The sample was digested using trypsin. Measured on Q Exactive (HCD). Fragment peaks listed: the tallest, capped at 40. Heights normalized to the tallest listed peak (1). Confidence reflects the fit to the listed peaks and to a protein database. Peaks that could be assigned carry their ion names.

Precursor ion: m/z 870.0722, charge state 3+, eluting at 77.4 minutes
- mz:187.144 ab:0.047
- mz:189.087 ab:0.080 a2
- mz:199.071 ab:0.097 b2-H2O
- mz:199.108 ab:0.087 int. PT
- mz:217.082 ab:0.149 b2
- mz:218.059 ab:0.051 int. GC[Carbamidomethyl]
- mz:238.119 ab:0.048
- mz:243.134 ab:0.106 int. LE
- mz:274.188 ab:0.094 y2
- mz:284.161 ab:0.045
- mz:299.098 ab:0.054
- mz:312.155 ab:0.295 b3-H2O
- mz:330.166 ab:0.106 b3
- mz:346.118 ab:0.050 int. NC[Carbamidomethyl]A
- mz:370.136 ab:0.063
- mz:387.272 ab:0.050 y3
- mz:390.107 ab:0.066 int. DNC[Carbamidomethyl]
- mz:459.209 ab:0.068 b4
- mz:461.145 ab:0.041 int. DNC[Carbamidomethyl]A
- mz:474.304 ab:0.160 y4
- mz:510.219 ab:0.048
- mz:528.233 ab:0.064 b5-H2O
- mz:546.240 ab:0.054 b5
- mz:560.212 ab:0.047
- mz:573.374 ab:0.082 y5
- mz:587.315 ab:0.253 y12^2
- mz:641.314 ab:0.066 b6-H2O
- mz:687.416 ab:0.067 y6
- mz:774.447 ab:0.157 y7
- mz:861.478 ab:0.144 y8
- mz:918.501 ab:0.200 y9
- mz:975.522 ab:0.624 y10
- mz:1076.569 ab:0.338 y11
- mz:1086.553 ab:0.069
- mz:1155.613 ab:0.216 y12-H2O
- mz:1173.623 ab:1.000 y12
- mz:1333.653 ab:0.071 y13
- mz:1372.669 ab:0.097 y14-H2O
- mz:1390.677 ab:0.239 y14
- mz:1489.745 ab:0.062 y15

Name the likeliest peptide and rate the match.
DTLESIDNC[Carbamidomethyl]AVGC[Carbamidomethyl]PTGGSSNVSIVR, 99%

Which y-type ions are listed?
y2, y3, y4, y5, y6, y7, y8, y9, y10, y11, y12, y13, y14 and y15.

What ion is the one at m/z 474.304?
mz=474.304; ion=y4; description=the last 4 residues (SIVR), charge 1+

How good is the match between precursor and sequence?
Expected m/z 870.0708; deviation +1.6 ppm.

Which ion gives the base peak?
m/z 1173.623 is assigned as y12, that is, the last 12 residues (PTGGSSNVSIVR), charge 1+.